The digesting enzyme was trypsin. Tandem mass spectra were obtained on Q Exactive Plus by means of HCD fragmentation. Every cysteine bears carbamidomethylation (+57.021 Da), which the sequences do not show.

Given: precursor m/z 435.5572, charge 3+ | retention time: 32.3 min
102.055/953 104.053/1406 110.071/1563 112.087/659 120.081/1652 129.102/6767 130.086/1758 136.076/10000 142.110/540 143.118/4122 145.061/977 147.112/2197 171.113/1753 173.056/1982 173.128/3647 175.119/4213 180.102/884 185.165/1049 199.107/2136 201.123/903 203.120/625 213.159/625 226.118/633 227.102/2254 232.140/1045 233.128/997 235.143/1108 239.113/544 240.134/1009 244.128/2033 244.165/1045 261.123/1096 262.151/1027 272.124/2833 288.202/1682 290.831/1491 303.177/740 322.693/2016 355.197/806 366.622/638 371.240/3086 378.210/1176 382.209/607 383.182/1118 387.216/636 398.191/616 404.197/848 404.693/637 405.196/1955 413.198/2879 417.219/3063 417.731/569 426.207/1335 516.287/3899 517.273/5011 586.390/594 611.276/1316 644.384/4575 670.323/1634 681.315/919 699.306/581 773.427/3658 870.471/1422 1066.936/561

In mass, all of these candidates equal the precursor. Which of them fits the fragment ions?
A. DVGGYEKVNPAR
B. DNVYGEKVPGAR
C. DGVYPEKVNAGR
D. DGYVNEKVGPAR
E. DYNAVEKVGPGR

C: DGVYPEKVNAGR. Matching the b and y ions to the spectrum gives 3 for A, 2 for B, 13 for C, 3 for D and 2 for E.

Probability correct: 99%
Matched peaks:
102.055  Imm-E
112.087  Imm-R-NH3
136.076  Imm-Y
145.061  a2
173.056  b2
175.119  y1
199.107  int(PE-CO)
227.102  int(PE)
232.140  y2
233.128  int(YP-CO)
244.128  a3
261.123  int(YP)
272.124  b3
303.177  y3
322.693  y6++
355.197  int(PEK)
378.210  y7-H2O++
387.216  y7++
417.219  y4
516.287  y5
517.273  y9++
644.384  y6
773.427  y7
870.471  y8